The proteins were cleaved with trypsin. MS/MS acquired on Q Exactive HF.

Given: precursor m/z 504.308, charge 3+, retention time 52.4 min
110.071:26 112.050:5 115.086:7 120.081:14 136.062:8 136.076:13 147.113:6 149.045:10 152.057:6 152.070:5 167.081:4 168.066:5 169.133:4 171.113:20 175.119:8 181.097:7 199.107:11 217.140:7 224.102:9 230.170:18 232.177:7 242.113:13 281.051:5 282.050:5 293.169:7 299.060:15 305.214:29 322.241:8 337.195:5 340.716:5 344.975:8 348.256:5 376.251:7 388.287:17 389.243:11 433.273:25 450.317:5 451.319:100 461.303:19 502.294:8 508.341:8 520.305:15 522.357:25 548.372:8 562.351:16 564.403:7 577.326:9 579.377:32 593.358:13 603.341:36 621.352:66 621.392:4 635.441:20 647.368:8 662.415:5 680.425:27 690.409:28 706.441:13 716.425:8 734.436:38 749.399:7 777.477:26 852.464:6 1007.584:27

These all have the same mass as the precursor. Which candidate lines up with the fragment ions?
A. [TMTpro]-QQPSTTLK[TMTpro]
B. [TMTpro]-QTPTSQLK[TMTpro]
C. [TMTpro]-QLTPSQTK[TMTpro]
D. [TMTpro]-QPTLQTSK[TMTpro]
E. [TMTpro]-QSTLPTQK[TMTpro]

Candidate E.

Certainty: very high, 99%
Peaks accounted for: 451.319: y1, 579.377: y2, 680.425: y3, 340.716: y3^2+, 777.477: y4, 389.243: y4^2+, 433.273: b1, 520.305: b2, 621.352: b3, 734.436: b4, 562.351: y2-17, 662.415: y3-18, 502.294: b2-18, 603.341: b3-18, 716.425: b4-18, 593.358: a3, 706.441: a4, 171.113: int. PT-28, 181.097: int. PT-18, 199.107: int. PT, 305.214: cleaved tag